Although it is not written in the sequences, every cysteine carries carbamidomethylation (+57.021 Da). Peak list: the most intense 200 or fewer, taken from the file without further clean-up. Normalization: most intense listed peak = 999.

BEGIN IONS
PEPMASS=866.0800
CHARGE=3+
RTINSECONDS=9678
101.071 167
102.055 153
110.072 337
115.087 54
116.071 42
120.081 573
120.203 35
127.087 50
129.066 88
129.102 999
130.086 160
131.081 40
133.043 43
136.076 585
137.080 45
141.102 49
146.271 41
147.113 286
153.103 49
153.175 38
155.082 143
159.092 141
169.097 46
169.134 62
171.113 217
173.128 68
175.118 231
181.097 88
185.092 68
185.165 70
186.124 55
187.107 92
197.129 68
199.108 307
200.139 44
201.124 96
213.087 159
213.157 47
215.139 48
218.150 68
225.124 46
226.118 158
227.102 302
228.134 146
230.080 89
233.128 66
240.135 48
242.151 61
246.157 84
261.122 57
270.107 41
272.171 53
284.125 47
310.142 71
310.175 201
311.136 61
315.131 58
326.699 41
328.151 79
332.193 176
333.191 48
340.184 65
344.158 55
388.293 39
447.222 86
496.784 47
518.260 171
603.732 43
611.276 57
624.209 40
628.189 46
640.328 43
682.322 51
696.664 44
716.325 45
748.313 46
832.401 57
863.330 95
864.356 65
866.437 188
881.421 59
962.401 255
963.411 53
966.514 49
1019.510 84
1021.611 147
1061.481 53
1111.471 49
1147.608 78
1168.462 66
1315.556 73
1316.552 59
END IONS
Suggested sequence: DVKQFYDQALQQAVVDDDAN[Deamidated]NAK
Reliability: probable
Alternative assignments: DVKQFYDQALQQAVVDDDANN[Deamidated]AK [outside chance]
The site of the modification is ambiguous.
Molecular formula: C111H170N30O42
Bond coverage: 9 of 22
Protein match: CD81 antigen (CD81, P60033)
Position in protein: 122-144
Measured neutral mass: 2595.218 Da
Stretches of unproven order: D1-A13
Identified fragments (first sequence): [(129.10, "y1-H2O"), (136.08, "Y immonium"), (120.08, "F immonium"), (147.11, "y1"), (962.40, "y9"), (332.19, "y3"), (518.26, "y5"), (101.07, "Q immonium"), (130.09, "y1-NH3"), (201.12, "y2-NH3"), (863.33, "y8"), (187.11, "a2"), (447.22, "y4"), (218.15, "y2"), (315.13, "int DQA"), (963.41, "y9 isotope"), (1061.48, "y10"), (748.31, "y7"), (137.08, "Y immonium isotope"), (200.14, "y2-H2O")]

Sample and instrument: Taxon: Homo sapiens. Conditions of this sample: material: primary fibroblasts; treatment: interleukin 1-beta; extract: cytoplasmic fraction; method: Q Exactive, data-dependent, label-free. Enzyme: trypsin. The spectra were recorded with HCD fragmentation.